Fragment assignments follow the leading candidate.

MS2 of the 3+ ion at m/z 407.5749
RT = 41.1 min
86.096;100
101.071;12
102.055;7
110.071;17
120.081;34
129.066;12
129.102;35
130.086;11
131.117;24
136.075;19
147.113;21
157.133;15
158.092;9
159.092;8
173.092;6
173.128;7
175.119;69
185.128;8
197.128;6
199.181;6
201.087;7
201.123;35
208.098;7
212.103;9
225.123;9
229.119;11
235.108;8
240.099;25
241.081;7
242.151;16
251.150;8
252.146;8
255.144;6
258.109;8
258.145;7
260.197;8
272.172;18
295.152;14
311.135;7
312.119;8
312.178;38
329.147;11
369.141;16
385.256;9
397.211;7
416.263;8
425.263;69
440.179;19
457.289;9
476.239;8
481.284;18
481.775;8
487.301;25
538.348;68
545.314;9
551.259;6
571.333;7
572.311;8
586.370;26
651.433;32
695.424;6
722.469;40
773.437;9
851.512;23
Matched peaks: 175.12 = y1 +R, 312.18 = y2 +H, 425.26 = y3 +L, 538.35 = y4 +L, 651.43 = y5 +L, 722.47 = y6 +A, 851.51 = y7 +E, 242.15 = b2 +LQ, 158.09 = y1-NH3, 295.15 = y2-NH3, 481.28 = y8-H2O(2+), 481.78 = y8-NH3(2+), 545.31 = y9-H2O(2+), 225.12 = b2-NH3, 157.13 = int. AL-CO, 173.09 = int. EA-CO, 185.13 = int. AL, 201.09 = int. EA, 240.10 = int. QE-H2O, 251.15 = int. LH, 258.11 = int. QE, 311.14 = int. QEA-H2O, 329.15 = int. QEA, 86.10 = Imm-L/I, 101.07 = Imm-Q, 102.06 = Imm-E, 110.07 = Imm-H
Possible identities:
- LQQEALLLHR (very strong)
Modifications: none
Theoretical neutral mass: 1219.7037 Da
Bond coverage: 8 of 9
From protein: CRAL/TRIO domain-containing protein (TGME49_246330, A0A125YZC7)
Position in protein: 49-58
Taxon: Toxoplasma gondii

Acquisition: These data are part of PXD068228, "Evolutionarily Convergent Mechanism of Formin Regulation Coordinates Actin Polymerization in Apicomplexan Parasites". Taxon: Toxoplasma gondii ME49. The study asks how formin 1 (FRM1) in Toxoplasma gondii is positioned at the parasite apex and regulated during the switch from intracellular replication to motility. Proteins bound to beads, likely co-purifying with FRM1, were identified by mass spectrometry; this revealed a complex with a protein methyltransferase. Sample details: strain: ME49; extract: in-gel tryptic digest. The digesting enzyme was trypsin. The mass spectrometer used for acquisition was Orbitrap Eclipse.